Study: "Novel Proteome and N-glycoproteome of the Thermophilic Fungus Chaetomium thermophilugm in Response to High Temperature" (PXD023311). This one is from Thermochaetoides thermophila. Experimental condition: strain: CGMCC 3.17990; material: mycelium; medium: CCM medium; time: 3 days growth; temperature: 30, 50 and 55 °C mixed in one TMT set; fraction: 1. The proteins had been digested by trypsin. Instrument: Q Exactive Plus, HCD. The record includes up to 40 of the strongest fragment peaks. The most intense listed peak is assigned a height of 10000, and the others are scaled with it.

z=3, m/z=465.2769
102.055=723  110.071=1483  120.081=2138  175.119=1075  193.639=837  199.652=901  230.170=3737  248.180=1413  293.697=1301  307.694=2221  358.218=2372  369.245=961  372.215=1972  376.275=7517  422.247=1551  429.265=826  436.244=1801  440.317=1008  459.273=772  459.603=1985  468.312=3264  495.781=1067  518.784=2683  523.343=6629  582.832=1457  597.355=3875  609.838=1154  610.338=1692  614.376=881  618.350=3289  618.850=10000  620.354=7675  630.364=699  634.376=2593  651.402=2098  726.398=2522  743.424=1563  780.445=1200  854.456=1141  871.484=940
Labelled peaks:
- 376.275: y1 +K(tmt)
- 523.343: y2 +F
- 651.402: y3 +Q
- 780.445: y4 +E
- 193.639: b1^2+ +(tmt)-R
- 614.376: b3 +VE
- 307.694: b3^2+
- 743.424: b4 +E
- 372.215: b4^2+
- 871.484: b5 +Q
- 436.244: b5^2+
- 634.376: y3-NH3
- 495.781: y6-H2O^2+
- 468.312: b2-NH3
- 597.355: b3-NH3
- 726.398: b4-NH3
- 854.456: b5-NH3
- 459.273: p-H2O^3+
- 459.603: p-NH3^3+
- 102.055: imm. E
- 120.081: imm. F
- 230.170: cleaved tag
Leading candidate: (tmt)-RVEEQFK(tmt)
Match confidence: 0.99
Modified residues: a TMT 6/10/11-plex tag on the N-terminus and a TMT 6/10/11-plex tag on K7
Chemical formula: C57[13C]8H106N14[15N]2O17
Calculated monoisotopic mass: 1392.8131 Da
Precursor error: -3.0 ppm
Intensity explained: 55%
Backbone bonds with an ion: 5 of 6
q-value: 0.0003
Organism: Chaetomium thermophilum
Order not fixed by the main ion series: V2-E3